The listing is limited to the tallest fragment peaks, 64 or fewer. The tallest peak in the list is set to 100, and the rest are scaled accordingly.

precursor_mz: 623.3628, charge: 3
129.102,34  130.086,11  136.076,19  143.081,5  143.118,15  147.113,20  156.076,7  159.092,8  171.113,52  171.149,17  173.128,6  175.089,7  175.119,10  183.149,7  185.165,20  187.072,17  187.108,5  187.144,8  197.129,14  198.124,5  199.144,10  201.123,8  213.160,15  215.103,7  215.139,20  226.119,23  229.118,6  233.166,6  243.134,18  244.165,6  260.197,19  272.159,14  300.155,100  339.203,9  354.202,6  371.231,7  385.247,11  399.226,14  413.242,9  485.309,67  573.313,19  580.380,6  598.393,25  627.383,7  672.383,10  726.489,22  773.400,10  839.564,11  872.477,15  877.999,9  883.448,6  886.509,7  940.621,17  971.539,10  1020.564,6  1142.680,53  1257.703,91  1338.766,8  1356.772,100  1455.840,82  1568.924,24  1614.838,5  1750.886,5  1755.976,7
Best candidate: LGEIVVDSDTLKLPQLK
Assignment confidence: very strong
Modifications: none
Theoretical neutral mass: 1867.0666 Da
Error: -0.0 ppm
Matched intensity: 83%
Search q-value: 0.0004
Taxon: Nematostella vectensis
Peaks accounted for:
ion	m/z
y(1)	147.113
y(2)	260.197
y(4)	485.309
y(5)	598.393
y(6)	726.489
y(7)	839.564
y(8)	940.621
y(10)	1142.680
y(11)	1257.703
y(12)	1356.772
y(13)	1455.840
y(14)	1568.924
y(16)++	877.999
b(2)	171.113
b(3)	300.155
b(4)	413.242
y(1)-H2O	129.102
y(1)-NH3	130.086
y(3)-NH3	371.231
y(12)-H2O	1338.766
a(2)	143.118
a(3)	272.159
a(4)	385.247
int VV-CO	171.149
int IV-CO	185.165
int GE	187.072
int VD-CO	187.108
int TL-CO	187.144
int TL-H2O	197.129
int PQ-CO	198.124
int VV	199.144
int IV	213.160
int VD	215.103
int TL	215.139
int PQ	226.119
int EI	243.134
int LPQ	339.203
int GEIV	399.226

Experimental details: Species of origin: Nematostella vectensis. The peptides come from proteins digested with trypsin. Acquisition was done on Q Exactive. Multiply charged fragments may be listed at their singly charged m/z, since the data were charge-deconvoluted.